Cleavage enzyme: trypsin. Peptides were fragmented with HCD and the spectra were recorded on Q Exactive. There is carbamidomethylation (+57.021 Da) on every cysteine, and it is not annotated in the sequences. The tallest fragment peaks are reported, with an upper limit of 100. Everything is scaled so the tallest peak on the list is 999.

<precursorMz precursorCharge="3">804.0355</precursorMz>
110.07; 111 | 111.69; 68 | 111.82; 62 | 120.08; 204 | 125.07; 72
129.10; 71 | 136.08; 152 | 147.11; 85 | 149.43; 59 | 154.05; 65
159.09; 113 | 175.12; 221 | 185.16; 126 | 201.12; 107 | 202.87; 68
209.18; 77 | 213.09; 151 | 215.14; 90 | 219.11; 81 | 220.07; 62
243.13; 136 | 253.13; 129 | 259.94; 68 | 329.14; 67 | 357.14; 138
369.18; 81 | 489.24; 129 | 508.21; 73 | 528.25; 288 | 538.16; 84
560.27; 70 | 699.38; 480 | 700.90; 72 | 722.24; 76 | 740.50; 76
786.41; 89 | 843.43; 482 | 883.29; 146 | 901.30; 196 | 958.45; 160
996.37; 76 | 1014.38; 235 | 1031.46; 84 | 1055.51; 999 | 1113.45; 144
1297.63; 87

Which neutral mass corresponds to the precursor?
2409.085 Da. Working: subtract the proton mass 1.00728 from the m/z, then multiply by 3.

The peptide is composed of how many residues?
22 residues in total.

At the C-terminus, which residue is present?
Arginine, i.e. R.

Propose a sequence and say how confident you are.
DGM(ox)AM(ox)DTFIVLEPDGSPLAQDR
Match probability: 99%

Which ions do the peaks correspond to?
immonium F: 120.08
y1: 175.12
int(PD): 213.09
int(LE-CO): 215.14
int(LE): 243.13
y4: 489.24
y10 2+: 528.25
b5: 538.16
y6: 699.38
y7: 786.41
y8: 843.43
b8-H2O: 883.29
b8: 901.30
y9: 958.45
b9-H2O: 996.37
b9: 1014.38
y10: 1055.51
b10: 1113.45
y12: 1297.63

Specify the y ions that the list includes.
y1, y4, y6, y7, y8, y9, y10 and y12.

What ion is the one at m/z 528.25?
You are looking at y10 2+ at m/z 528.25, which corresponds to the last 10 residues (PDGSPLAQDR), charge 2+.

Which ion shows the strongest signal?
mz=1055.51; ion=y10; description=the last 10 residues (PDGSPLAQDR), charge 1+